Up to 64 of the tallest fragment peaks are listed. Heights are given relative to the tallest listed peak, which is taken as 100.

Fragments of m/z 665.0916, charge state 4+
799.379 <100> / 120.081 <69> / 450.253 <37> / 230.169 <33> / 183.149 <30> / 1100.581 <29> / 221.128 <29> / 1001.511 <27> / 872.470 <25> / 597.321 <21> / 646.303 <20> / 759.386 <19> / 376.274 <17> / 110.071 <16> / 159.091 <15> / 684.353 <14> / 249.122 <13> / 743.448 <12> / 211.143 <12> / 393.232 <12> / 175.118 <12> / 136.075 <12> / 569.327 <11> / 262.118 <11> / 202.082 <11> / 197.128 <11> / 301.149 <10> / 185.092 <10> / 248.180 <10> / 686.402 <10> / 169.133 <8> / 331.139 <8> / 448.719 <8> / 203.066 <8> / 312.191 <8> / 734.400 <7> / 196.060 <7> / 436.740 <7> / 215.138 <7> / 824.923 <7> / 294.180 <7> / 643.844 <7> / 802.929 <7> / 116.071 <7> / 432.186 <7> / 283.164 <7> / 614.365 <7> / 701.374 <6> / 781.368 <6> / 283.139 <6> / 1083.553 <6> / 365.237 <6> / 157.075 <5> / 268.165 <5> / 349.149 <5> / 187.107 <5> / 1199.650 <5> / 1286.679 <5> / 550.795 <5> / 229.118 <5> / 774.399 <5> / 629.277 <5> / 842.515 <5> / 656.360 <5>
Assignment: (tmt)-YGFSDPLTFNSVVELINH(cam)YR (0.70)
Ions assigned:
175.118  y1
646.303  y4
759.386  y5
872.470  y6
436.740  y6 2+
1001.511  y7
1100.581  y8
550.795  y8 2+
1199.650  y9
1286.679  y10
643.844  y10 2+
774.399  y12 2+
824.923  y13 2+
393.232  b1
450.253  b2
597.321  b3
684.353  b4
799.379  b5
629.277  y4-NH3
1083.553  y8-NH3
781.368  b5-H2O
365.237  a1
569.327  a3
656.360  a4
183.149  internal PL-CO
187.107  internal SV
197.128  internal LT-H2O
202.082  internal NS
203.066  internal SD
211.143  internal PL
215.138  internal LT
221.128  internal TF-CO
229.118  internal VE
249.122  internal TF
262.118  internal FN
283.139  internal NSV-H2O
294.180  internal PLT-H2O
301.149  internal NSV
312.191  internal PLT
331.139  internal FNS-H2O
349.149  internal FNS
110.071  imm(H)
120.081  imm(F)
136.075  imm(Y)
230.169  intact tag

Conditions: organism=Mus musculus. Sample conditions: material: CD4+ T cell blasts; extract: streptavidin affinity purification; mixed: p110δ-AviTag vs control pull-down, unstimulated vs TCR-stimulated. Digestion of the proteins employed trypsin. Instrument and fragmentation method: Q Exactive Plus, HCD.